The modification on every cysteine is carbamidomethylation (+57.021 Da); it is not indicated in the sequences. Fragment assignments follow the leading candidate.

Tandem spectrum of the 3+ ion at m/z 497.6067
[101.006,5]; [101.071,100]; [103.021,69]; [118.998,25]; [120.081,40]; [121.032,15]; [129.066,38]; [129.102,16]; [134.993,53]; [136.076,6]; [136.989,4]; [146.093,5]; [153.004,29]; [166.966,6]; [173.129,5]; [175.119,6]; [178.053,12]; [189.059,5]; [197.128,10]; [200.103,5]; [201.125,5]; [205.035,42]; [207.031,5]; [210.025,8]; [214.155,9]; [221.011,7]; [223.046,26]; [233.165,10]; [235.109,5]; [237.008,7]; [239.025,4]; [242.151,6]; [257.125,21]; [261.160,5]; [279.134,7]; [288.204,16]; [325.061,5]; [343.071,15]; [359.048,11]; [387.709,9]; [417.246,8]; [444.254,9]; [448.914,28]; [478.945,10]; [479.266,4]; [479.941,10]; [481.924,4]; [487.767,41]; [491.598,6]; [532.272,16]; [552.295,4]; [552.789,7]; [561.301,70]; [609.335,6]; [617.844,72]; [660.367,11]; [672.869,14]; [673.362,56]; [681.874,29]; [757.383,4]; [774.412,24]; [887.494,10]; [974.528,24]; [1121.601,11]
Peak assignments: 101.071 is a(2), 617.844 is y(10)^2, 561.301 is y(9)^2, 673.362 is y(11)-NH3^2, 487.767 is y(8)^2, 120.081 is immonium F, 129.066 is b(2), 681.874 is y(11)^2, 774.412 is y(6), 974.528 is y(8), 257.125 is b(3), 532.272 is y(4), 288.204 is y(2), 672.869 is y(11)-H2O^2, 1121.601 is y(9), 660.367 is y(5), 887.494 is y(7), 233.165 is int(LF-CO), 444.254 is y(7)^2, 387.709 is y(6)^2, 214.155 is int(QL-CO), 417.246 is y(3), 552.789 is y(9)-NH3^2, 175.119 is y(1), 491.598 is precursor-H2O^3, 242.151 is int(QL), 609.335 is y(10)-NH3^2, 201.125 is int(SL), 261.160 is int(LF), 200.103 is int(AQ), 173.129 is int(SL-CO), 235.109 is int(FS), 552.295 is y(9)-H2O^2, 757.383 is y(6)-NH3
First choice: GAQLFSLNKDELR - 99%
Modified residues: none | Molecular formula: C65H107N19O21 | Monoisotopic mass: 1489.7889 Da | Explained intensity: 61% | Bond coverage: 11 of 12 | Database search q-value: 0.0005 | Protein: Epidermal growth factor receptor kinase substrate 8 (EPS8, Q12929) | Position in protein: 752-764 | Termini: one end was not made by the enzyme | Residues whose order the peaks leave open: G1-A2

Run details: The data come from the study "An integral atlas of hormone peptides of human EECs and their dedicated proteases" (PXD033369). Taxonomy: Homo sapiens. Recorded for this sample: genotype: CPE knockout. Proteolysis was carried out with trypsin. The mass spectrometer was Orbitrap Exploris 480.